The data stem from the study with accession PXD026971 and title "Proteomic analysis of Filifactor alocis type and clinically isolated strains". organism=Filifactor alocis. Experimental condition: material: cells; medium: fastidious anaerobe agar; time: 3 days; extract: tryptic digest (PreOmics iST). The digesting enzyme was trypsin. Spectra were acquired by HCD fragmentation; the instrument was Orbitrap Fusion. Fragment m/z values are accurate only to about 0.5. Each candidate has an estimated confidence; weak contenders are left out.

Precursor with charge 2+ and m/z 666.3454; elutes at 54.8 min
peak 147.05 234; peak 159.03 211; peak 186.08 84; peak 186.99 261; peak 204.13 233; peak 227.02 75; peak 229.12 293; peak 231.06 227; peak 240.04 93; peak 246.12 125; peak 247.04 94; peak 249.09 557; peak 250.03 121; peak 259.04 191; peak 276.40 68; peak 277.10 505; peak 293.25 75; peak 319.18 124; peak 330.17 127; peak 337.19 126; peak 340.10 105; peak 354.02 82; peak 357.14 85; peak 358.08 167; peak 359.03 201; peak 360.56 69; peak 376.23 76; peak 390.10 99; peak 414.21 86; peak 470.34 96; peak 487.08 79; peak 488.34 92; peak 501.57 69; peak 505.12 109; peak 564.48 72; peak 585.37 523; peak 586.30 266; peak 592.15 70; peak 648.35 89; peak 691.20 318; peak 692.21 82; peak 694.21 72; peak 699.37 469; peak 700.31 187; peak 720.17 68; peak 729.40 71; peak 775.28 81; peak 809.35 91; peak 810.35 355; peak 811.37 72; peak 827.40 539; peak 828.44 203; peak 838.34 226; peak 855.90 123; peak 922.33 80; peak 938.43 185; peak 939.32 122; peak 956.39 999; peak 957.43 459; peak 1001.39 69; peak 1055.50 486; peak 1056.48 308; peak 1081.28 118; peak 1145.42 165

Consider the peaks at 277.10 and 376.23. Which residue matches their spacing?
It works out to 99.13, which fits valine (V) (residue mass 99.07).

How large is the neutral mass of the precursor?
Subtract 1.00728 from the m/z and multiply the result by 2: 1330.676 Da.

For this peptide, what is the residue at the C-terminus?
Lysine (K).

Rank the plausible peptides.
1) EFVEQNPELVK (confidence 99%)

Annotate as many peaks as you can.
y8 956.39; a2 249.09; y7 827.40; y5 585.37; b2 277.10; y9 1055.50; y6 699.37; y8 13C 957.43; y7-NH3 810.35; y9 13C 1056.48; y2-NH3 229.12; y5 13C 586.30; y1 147.05; y7 13C 828.44; b2-H2O 259.04; y6 13C 700.31; y8-H2O 938.43; b3-H2O 358.08; y2 246.12; y8-H2O 13C 939.32; b4 505.12; y4 488.34; y7^2 414.21; b4-H2O 487.08; b3 376.23; y5^2 293.25; y7-NH3 13C 811.37; b6-H2O 729.40

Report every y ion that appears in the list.
y1, y2, y4, y5, y6, y7, y8 and y9.